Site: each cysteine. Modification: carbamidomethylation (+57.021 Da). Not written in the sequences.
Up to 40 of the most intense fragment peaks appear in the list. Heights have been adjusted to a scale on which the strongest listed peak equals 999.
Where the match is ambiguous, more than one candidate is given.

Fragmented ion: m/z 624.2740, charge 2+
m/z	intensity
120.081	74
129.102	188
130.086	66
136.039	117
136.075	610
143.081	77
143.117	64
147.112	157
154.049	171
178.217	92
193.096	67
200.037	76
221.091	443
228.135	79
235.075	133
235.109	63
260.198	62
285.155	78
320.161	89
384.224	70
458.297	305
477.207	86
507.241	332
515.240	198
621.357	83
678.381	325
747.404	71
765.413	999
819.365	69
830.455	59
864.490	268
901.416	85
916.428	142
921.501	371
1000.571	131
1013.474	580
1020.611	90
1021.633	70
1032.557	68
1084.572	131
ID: SM[Oxidation]PPSFGYSMK [fairly high, 90%]
Mods: oxidation on M2
Matched intensity: 32%
Bonds covered: 4 of 10
Taxon: Homo sapiens
Observed mass: 1246.533 Da
Order taken from the database: S1-M2, S5-M10
Assignments:
120.081	74	imm(F)
129.102	188	y1-H2O
130.086	66	y1-NH3
136.039	117	?
136.075	610	imm(Y)
143.081	77	?
143.117	64	?
147.112	157	y1
154.049	171	?
178.217	92	?
193.096	67	?
200.037	76	?
221.091	443	?
228.135	79	?
235.075	133	b2
235.109	63	?
260.198	62	?
285.155	78	?
320.161	89	?
384.224	70	?
458.297	305	?
477.207	86	?
507.241	332	y9 2+
515.240	198	?
621.357	83	?
678.381	325	?
747.404	71	?
765.413	999	?
819.365	69	y7
830.455	59	?
864.490	268	?
901.416	85	?
916.428	142	y8
921.501	371	?
1000.571	131	?
1013.474	580	y9
1020.611	90	?
1021.633	70	?
1032.557	68	?
1084.572	131	?

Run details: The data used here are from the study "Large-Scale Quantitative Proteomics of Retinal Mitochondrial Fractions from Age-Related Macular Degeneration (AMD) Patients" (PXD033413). The sample originates from Homo sapiens. Experimental condition: material: retinal pigment epithelium, organelle-enriched fraction; clinical group: early AMD (Minnesota Grading System stage 2). The protein sample was treated with trypsin for digestion. The mass spectrometer was Orbitrap Fusion Lumos.